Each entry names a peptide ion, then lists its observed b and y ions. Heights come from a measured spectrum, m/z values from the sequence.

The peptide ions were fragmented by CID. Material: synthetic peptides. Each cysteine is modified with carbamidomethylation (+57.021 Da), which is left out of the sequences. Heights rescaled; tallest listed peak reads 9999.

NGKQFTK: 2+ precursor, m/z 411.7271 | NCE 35
708.404 [3029][y6] 676.341 [3029][b6] 651.382 [2121][y5] 575.294 [909][b5] 523.287 [5908][y4] 428.225 [606][b4] 395.229 [3789][y3] 354.706 [9999][y6 2+] 338.674 [152][b6 2+] 326.195 [2575][y5 2+]
300.167 [454][b3] 248.160 [1666][y2] 172.072 [606][b2] 147.113 [1970][y1]

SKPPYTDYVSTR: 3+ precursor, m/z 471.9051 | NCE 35
952.441 [300][b8] 789.378 [600][b7] 740.357 [600][y6] 674.351 [400][b6] 625.330 [1000][y5] 599.791 [9999][y10 2+] 573.303 [400][b5] 569.774 [200][b10 2+] 526.258 [1300][b9 2+] 462.267 [3999][y4]
421.206 [500][y7 2+] 395.193 [600][b7 2+] 370.682 [500][y6 2+] 363.199 [4699][y3] 337.679 [400][b6 2+] 313.187 [600][b3] 276.167 [300][y2] 231.637 [400][y4 2+] 216.134 [2500][b2]

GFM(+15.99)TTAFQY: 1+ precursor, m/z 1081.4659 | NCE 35
900.392 [9999][b8] 877.376 [1034][y7] 772.333 [7011][b7] 730.341 [804][y6] 629.293 [804][y5] 625.265 [3562][b6] 554.228 [920][b5] 528.245 [230][y4] 457.208 [230][y3] 453.180 [345][b4]
352.133 [230][b3]

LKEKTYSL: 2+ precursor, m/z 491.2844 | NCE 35
868.477 [800][y7] 850.467 [900][b7] 763.435 [1200][b6] 740.383 [9999][y6] 611.340 [1500][y5] 600.372 [300][b5] 499.324 [500][b4] 483.245 [3000][y4] 434.742 [5497][y7 2+] 425.737 [1899][b7 2+]
382.197 [400][y3] 371.229 [1000][b3] 242.186 [1899][b2] 219.134 [1000][y2]

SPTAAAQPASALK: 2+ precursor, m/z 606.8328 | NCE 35
1066.553 [1999][b12] 1028.573 [1600][y11] 953.469 [800][b11] 927.526 [2600][y10] 882.432 [500][b10] 856.489 [7001][y9] 795.400 [700][b9] 785.452 [9999][y8] 724.362 [100][b8] 714.414 [4699][y7]
627.310 [3300][b7] 586.356 [9901][y6] 563.317 [1100][y12 2+] 514.790 [1600][y11 2+] 499.251 [3000][b6] 489.303 [200][y5] 464.267 [200][y10 2+] 428.748 [600][y9 2+] 428.214 [3200][b5] 418.266 [800][y4]
393.229 [300][y8 2+] 357.711 [300][y7 2+] 357.177 [1300][b4] 331.234 [800][y3] 286.140 [300][b3] 260.197 [500][y2] 185.092 [200][b2]

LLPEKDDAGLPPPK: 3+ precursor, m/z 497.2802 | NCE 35
632.333 [9999][y12 2+] 526.785 [300][b10 2+] 438.271 [400][y4] 227.175 [900][b2]

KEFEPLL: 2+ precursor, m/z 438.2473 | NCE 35
744.393 [9999][b6] 631.309 [1200][b5] 618.350 [200][y5] 534.256 [3300][b4] 471.281 [400][y4] 405.213 [400][b3] 372.700 [2300][b6 2+] 342.239 [3000][y3] 316.158 [500][b5 2+] 245.186 [200][y2]
132.102 [1600][y1]